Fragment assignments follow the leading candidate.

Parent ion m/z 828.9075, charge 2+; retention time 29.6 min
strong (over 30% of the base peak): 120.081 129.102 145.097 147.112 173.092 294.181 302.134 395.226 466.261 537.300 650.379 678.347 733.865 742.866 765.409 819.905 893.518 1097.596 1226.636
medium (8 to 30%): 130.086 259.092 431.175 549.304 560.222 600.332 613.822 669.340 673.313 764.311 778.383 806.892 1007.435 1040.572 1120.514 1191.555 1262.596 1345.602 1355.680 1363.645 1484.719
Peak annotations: y1 +K at 147.112; y2 +F at 294.181; y3 +T at 395.226; y4 +A at 466.261; y5 +A at 537.300; y6 +I at 650.379; y7 +D at 765.409; y8 +K at 893.518; y9 +F at 1040.572; y10 +G at 1097.596; y10(2+) at 549.304; y11 +E at 1226.636; y11(2+) at 613.822; y12 +E at 1355.680; y12(2+) at 678.347; y13 +E at 1484.719; y13(2+) at 742.866; y14(2+) +A at 778.383; b2 +TA at 173.092; b3 +E at 302.134; b4 +E at 431.175; b5 +E at 560.222; b7 +GF at 764.311; b9 +KD at 1007.435; b10 +I at 1120.514; b11 +A at 1191.555; b12 +A at 1262.596; b13 +T at 1363.645; y1-H2O at 129.102; y1-NH3 at 130.086; y12-H2O(2+) at 669.340; y13-H2O(2+) at 733.865; b13-H2O at 1345.602; b13-H2O(2+) at 673.313; a2 at 145.097; p-H2O(2+) at 819.905; int EE at 259.092; immonium F at 120.081
Suggested sequence: TAEEEGFKDIAATFK (confident, 99%)
Modifications: none
Calculated monoisotopic mass: 1655.8043 Da
Error: -2.3 ppm
Measured neutral mass: 1655.800 Da
Order not fixed by the main ion series: none

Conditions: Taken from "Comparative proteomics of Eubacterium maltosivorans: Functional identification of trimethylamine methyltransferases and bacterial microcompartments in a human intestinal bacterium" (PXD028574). Organism(s): Eubacterium maltosivorans. Conditions of this sample: material: cells; medium: basal medium with 2.5 g/L peptone and 2.5 g/L yeast extract; treatment: choline; dose: 20 mM; time: late exponential phase. The sample was digested using trypsin. Instrument used: Orbitrap Exploris 480. Fragmentation used: HCD.